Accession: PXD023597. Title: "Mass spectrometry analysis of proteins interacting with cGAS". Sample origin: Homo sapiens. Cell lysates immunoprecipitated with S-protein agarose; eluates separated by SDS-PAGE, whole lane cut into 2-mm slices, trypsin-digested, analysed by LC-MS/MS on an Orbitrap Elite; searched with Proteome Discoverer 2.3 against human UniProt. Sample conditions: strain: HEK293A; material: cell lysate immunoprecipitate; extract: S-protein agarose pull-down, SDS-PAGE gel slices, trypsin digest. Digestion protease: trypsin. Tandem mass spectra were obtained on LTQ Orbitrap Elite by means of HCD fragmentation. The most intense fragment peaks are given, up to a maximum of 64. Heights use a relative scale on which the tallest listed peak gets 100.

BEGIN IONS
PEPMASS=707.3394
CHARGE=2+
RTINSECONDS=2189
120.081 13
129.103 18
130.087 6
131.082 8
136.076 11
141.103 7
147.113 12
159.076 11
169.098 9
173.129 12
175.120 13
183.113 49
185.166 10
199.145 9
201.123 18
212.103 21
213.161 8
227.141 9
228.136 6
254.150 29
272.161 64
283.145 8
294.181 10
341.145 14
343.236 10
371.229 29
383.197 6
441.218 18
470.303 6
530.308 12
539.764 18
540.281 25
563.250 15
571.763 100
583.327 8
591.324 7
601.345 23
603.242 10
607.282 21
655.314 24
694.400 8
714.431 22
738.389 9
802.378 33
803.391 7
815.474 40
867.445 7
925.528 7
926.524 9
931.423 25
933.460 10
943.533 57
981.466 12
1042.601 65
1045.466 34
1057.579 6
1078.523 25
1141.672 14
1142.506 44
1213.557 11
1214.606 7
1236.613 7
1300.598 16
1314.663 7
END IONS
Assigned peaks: 120.081 = imm F | 129.103 = y1-H2O+ | 130.087 = y1-NH3+ | 131.082 = int. SA-CO | 141.103 = int. AP-CO | 147.113 = y1+ | 159.076 = int. SA | 169.098 = int. AP | 173.129 = a2+ | 183.113 = b2-H2O+ | 201.123 = b2+ | 212.103 = int. PN | 254.150 = b3-H2O+ | 272.161 = b3+ | 294.181 = y2+ | 341.145 = int. PNE | 441.218 = y3+ | 539.764 = y9-CH4SO++ | 540.281 = y4+ | 563.250 = y9-NH3++ | 571.763 = y9++ | 603.242 = int. PNEFD | 607.282 = y10++ | 655.314 = y5+ | 802.378 = y6+ | 931.423 = y7+ | 981.466 = y8-CH4SO+ | 1045.466 = y8+ | 1078.523 = y9-CH4SO+ | 1213.557 = y10+ | 1300.598 = y11+
ID: ISAPNEFDVM(+15.99)FK
P(correct): 0.99
Chemical formula: C64H96N14O20S; Monoisotopic mass: 1412.6646 Da; Precursor mass error: -0.3 ppm; Explained intensity: 58%; Neutral mass: 1412.664 Da